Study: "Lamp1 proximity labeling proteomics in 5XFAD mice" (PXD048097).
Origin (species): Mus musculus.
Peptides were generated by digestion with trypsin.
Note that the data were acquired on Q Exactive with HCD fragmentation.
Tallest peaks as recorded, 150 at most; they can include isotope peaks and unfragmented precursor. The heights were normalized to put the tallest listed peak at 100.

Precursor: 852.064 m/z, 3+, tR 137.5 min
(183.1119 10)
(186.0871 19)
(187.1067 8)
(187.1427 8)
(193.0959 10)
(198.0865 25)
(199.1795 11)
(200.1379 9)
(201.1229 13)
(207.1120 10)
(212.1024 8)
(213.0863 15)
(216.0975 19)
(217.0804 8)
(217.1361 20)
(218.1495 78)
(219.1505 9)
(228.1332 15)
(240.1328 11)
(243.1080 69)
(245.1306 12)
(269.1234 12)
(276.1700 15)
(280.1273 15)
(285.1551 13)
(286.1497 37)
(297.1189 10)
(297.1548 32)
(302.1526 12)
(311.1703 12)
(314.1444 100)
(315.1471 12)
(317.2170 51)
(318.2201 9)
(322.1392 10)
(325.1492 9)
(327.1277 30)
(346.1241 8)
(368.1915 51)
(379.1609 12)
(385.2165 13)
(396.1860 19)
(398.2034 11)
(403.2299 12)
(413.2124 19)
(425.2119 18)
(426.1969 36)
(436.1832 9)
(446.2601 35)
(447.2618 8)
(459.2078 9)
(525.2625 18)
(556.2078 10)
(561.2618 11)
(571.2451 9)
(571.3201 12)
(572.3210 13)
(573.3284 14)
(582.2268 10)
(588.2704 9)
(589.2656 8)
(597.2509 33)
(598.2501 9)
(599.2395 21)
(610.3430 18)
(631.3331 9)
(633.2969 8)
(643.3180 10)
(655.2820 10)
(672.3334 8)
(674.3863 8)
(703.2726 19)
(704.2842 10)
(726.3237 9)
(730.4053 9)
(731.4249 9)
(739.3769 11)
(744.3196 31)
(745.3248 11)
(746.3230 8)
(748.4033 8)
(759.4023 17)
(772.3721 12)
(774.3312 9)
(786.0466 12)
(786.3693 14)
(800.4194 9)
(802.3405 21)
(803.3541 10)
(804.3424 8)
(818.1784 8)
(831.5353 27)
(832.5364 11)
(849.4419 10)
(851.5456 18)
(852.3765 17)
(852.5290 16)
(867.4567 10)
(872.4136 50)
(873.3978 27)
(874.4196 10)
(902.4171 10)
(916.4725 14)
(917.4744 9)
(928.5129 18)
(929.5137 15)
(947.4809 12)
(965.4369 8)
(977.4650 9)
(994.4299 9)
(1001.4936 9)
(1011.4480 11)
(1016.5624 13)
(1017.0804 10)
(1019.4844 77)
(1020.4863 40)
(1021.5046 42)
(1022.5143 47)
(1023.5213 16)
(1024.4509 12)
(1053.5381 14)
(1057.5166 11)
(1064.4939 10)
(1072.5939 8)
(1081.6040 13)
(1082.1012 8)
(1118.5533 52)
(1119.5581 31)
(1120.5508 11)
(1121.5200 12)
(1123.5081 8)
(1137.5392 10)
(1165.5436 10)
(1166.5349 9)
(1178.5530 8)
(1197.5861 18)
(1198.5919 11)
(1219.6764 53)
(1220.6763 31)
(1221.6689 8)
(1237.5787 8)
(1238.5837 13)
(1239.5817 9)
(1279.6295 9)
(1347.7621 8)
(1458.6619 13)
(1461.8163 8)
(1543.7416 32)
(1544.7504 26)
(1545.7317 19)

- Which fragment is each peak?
  y2 = 218.1495; y3 = 317.2170; y4 = 446.2601; y5 = 597.2509; y6 = 744.3196; y7 = 872.4136; y8 = 1019.4844; y9 = 1118.5533; y13 = 1543.7416; y13²⁺ = 772.3721; b3 = 243.1080; b4 = 314.1444; b5 = 413.2124; b7 = 633.2969; b10 = 1011.4480; y2-H2O = 200.1379; y2-NH3 = 201.1229; y15-NH3²⁺ = 902.4171; b4-NH3 = 297.1189; b5-NH3 = 396.1860; b10-NH3 = 994.4299; a4 = 286.1497; a5 = 385.2165; internal AVG = 228.1332; internal NAV = 285.1551; internal GYT = 322.1392; internal PDN = 327.1277; internal YTN = 379.1609; internal PDNV = 426.1969; internal GYTN = 436.1832; internal PDNVV = 525.2625; internal KFC[+47.9847]E = 556.2078; internal PDNVVF = 672.3334; y2+i = 219.1505; b4+i = 315.1471; y3+i = 318.2201; y4+i = 447.2618; y5+i = 598.2501; y6+i = 745.3248; y6+2i = 746.3230; y8+i = 1020.4863; y9+i = 1119.5581; y13+i = 1544.7504

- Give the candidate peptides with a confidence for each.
  GANAVGYTNYPDNVVFKFC[+47.9847]EVAK [probable]

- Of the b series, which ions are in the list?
  b3, b4, b5, b7 and b10.

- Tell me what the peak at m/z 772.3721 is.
  The signal at m/z 772.3721 corresponds to y13²⁺, namely the last 13 residues (PDNVVFKFCEVAK), charge 2+.